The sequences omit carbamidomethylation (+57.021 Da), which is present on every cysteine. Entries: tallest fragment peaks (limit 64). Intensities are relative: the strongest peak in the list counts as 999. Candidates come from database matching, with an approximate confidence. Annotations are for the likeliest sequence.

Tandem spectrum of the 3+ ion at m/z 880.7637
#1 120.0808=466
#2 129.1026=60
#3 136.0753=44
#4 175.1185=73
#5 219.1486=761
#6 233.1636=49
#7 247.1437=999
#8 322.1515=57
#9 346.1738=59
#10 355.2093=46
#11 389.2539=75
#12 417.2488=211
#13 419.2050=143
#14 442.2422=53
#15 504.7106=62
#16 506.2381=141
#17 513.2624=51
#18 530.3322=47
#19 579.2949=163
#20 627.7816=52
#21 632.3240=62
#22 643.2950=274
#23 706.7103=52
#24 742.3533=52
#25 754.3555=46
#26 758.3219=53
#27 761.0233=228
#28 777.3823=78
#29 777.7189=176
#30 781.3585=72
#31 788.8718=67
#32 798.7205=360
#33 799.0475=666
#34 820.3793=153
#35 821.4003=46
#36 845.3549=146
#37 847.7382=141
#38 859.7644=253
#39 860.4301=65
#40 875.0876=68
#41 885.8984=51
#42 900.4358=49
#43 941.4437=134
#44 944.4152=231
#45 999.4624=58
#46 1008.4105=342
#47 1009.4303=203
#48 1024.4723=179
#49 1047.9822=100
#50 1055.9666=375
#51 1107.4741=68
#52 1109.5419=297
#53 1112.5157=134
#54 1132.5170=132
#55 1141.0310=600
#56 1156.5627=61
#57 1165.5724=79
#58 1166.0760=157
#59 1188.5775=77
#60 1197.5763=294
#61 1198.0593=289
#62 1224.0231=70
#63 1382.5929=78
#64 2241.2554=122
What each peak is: 175.1185 y1, 322.1515 y2, 419.2050 y3, 506.2381 y4, 643.2950 y5, 758.3219 y6, 845.3549 y7, 1008.4105 y8, 504.7106 y8++, 1107.4741 y9, 627.7816 y10++, 820.3793 y14++, 941.4437 y16++, 1055.9666 y18++, 1112.5157 y19++, 1141.0310 y20++, 761.0233 y20+++, 1197.5763 y21++, 798.7205 y21+++, 847.7382 y22+++, 247.1437 b2, 417.2488 b4, 530.3322 b5, 355.2093 y3-CH4SO, 442.2422 y4-CH4SO, 579.2949 y5-CH4SO, 781.3585 y7-CH4SO, 944.4152 y8-CH4SO, 1132.5170 y20-NH3++, 1165.5724 y21-CH4SO++, 1188.5775 y21-H2O++, 219.1486 a2, 389.2539 a4, 875.0876 precursor-NH3+++, 120.0808 immonium F, 136.0753 immonium Y, 799.0475 y21+++ isotope, 1166.0760 y21-CH4SO++ isotope
Suggested sequence: VFIGINDLEKEGAFVYSDHSPM(ox)R
Chance of being right: 0.99
Modifications: oxidation on M22 | Precursor mass error: +0.1 ppm | Intensity explained: 75% | Neutral mass: 2639.269 Da | Residues the ladder does not order: N6-D7, L8-E9, K10-A13

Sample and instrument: This one is from Homo sapiens. The proteins had been digested by trypsin. Fragmented by HCD.